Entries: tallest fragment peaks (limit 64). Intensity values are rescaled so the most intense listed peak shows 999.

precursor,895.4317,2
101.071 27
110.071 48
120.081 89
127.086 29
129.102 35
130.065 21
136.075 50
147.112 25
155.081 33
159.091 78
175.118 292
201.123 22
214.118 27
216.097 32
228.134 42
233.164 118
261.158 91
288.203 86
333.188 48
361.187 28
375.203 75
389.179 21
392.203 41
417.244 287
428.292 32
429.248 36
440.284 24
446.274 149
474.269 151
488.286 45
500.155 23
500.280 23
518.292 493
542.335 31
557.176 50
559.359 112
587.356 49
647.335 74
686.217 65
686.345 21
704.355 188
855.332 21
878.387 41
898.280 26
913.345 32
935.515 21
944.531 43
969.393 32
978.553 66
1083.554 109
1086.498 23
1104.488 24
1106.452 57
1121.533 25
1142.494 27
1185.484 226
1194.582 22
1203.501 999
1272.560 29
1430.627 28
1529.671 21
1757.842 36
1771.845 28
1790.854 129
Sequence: IFVGGIPHNC[Trioxidation]GETELR [good, 90%]
Formula: C76H120N22O26S | Precursor mass error: +1.3 ppm | Share of listed intensity explained: 74% | Bonds covered: 13 of 15 | From protein: DAZ-associated protein 1 (DAZAP1, Q96EP5) | Position in protein: 115-130 | Species: Homo sapiens | Precursor neutral mass: 1788.849 Da | Order taken from the database: I1-F2, T13-E14
Assigned peaks:
1203.501  y(10)
518.292  y(4)
175.118  y(1)
417.244  b(4)
1185.484  y(10)-H2O
704.355  y(6)
474.269  b(5)
446.274  a(5)
233.164  a(2)
559.359  a(6)
261.158  b(2)
120.081  Imm-F
288.203  y(2)
647.335  y(5)
686.217  int(PHNC[Trioxidation]GE)
1106.452  y(9)
557.176  int(PHNC[Trioxidation]G)
587.356  b(6)
110.071  Imm-H
228.134  int(GGI)
969.393  y(8)
1272.560  b(12)
361.187  int(FVGG)
1430.627  y(13)
214.118  int(VGG)
1086.498  b(10)
500.155  int(PHNC[Trioxidation])
500.280  y(4)-H2O
686.345  y(6)-H2O
935.515  b(9)

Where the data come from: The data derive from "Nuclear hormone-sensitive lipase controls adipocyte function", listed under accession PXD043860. The sample analysed here came from Homo sapiens. The protease here was trypsin. Instrument of acquisition: Q Exactive. Fragment m/z values are singly charged equivalents where a charge could be assigned, and as recorded otherwise.